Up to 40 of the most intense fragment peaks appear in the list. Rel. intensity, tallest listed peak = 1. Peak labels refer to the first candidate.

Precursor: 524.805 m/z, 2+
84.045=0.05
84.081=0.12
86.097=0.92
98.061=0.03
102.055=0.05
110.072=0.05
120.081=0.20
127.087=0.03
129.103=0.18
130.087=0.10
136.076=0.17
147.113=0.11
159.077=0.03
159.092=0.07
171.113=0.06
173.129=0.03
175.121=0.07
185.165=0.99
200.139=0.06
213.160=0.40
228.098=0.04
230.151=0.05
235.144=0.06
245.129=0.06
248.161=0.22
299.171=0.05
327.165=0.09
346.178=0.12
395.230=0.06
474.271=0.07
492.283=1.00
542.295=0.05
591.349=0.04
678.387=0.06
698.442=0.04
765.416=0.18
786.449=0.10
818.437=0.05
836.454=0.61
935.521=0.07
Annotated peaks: 147.113 (y1 +K) | 248.161 (y2 +T) | 395.230 (y3 +F) | 492.283 (y4 +P) | 591.349 (y5 +V) | 678.387 (y6 +S) | 765.416 (y7 +S) | 836.454 (y8 +A) | 935.521 (y9 +V) | 213.160 (b2 +IV) | 129.103 (y1-H2O) | 130.087 (y1-NH3) | 230.151 (y2-H2O) | 474.271 (y4-H2O) | 818.437 (y8-H2O) | 185.165 (a2) | 159.077 (internal AS) | 171.113 (internal VA) | 245.129 (internal PF) | 346.178 (internal PFT) | 84.081 (K-NH3 immonium) | 86.097 (L/I immonium) | 120.081 (F immonium)
Proposed peptides:
#1 IVASSVPFTK, 0.99
PTMs: none
Elemental formula: C49H81N11O14
Theoretical neutral mass: 1047.5964 Da
Intensity explained: 85%
Taxon: Sordaria macrospora
Observed mass: 1047.595 Da

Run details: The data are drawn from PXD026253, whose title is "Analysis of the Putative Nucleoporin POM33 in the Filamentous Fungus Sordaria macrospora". Source organism: Sordaria macrospora. Sample details: material: mycelium; medium: biomalt maize medium (BMM), liquid; time: 3 days growth; extract: anti-TagRFP-T pulldown, in-gel tryptic digest. Protease for the digest: trypsin. Run on Q Exactive HF. Fragment m/z values are singly charged equivalents where a charge could be assigned, and as recorded otherwise.